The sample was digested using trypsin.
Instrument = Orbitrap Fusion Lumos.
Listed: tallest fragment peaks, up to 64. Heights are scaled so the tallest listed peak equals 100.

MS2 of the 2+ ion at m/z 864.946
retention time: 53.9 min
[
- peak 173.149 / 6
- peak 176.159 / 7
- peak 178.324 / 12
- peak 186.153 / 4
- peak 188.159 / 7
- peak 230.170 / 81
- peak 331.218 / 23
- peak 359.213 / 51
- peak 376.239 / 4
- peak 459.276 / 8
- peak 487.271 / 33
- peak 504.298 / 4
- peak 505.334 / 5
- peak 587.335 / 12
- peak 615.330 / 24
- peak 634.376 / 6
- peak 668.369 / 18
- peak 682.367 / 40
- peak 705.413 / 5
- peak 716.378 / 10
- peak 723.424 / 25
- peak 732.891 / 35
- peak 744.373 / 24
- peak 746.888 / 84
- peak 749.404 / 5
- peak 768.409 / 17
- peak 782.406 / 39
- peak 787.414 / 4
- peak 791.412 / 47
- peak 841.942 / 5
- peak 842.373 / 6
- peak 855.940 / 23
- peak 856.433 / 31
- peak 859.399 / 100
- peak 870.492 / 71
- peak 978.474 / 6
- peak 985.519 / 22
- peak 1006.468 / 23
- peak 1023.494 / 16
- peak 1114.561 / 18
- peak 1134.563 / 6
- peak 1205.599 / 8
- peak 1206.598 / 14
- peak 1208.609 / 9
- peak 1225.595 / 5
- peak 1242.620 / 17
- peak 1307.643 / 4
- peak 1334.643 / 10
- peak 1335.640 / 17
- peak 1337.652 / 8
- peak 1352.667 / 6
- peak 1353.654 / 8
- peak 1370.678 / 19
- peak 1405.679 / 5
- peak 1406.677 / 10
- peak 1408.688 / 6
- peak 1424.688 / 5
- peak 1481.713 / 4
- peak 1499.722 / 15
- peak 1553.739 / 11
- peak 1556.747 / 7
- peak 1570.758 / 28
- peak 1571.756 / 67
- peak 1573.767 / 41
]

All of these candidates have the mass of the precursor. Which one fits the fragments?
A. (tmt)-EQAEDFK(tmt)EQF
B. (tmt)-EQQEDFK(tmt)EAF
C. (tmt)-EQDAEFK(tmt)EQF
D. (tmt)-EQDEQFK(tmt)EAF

B, sequence (tmt)-EQQEDFK(tmt)EAF.

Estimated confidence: 99%
Assigned peaks: 230.17 (intact tag), 331.22 (a1), 359.21 (b1), 459.28 (a2), 487.27 (b2), 505.33 (FK(tmt) internal), 587.34 (a3), 615.33 (b3), 634.38 (FK(tmt)E internal), 682.37 (b7++), 705.41 (y4-H2O), 716.38 (a4), 723.42 (y4), 744.37 (b4), 746.89 (b8++), 749.40 (EDFK(tmt) internal), 782.41 (b9++), 842.37 (b5-NH3), 855.94 (precursor-H2O++), 856.43 (precursor-NH3++), 859.40 (b5), 870.49 (y5), 978.47 (a6), 985.52 (y6), 1006.47 (b6), 1114.56 (y7), 1225.60 (y8-NH3), 1242.62 (y8), 1352.67 (y9-H2O), 1353.65 (y9-NH3), 1370.68 (y9)